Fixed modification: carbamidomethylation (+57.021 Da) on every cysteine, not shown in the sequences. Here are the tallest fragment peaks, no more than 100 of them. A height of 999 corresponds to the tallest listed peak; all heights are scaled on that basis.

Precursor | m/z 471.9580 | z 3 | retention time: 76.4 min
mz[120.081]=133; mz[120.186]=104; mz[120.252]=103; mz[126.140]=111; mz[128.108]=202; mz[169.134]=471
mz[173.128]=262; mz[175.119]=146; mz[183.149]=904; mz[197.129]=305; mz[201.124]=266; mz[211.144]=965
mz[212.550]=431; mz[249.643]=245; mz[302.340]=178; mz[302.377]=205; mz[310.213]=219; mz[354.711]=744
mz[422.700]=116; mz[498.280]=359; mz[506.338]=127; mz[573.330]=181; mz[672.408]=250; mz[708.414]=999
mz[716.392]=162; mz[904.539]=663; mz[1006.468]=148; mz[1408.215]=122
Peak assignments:
m/z 175.119: y1
m/z 498.280: y4
m/z 249.643: y4^2+
m/z 708.414: y6
m/z 354.711: y6^2+
m/z 904.539: y8
m/z 201.124: b2
m/z 173.128: a2
m/z 169.134: int. VP-CO
m/z 183.149: int. PI-CO
m/z 197.129: int. VP
m/z 211.144: int. PI
m/z 310.213: int. PIV
m/z 506.338: int. PIVPV
Interpretation: VTPIVPVPIHVSR
Match probability: 90%
Modifications: none
Chemical formula: C66H112N18O16
Monoisotopic mass: 1412.8504 Da
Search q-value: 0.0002
Taxon: Saccharomyces cerevisiae
Measured neutral mass: 1412.852 Da

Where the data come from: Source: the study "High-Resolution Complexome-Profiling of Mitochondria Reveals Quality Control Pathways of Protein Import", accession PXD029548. Species sampled: Saccharomyces cerevisiae. Mitochondria (1 mg) isolated by differential centrifugation, solubilised in 1% digitonin, separated by blue native gradient PAGE, cryo-sliced (300 µm); slices digested and analysed by LC-MS/MS on an Orbitrap Exploris 480. Experimental condition: material: isolated mitochondria; extract: digitonin-solubilised protein complexes, blue native gel slice; fraction: gel slice 113. Proteins were cut into peptides with trypsin. Instrument: Orbitrap Exploris 480.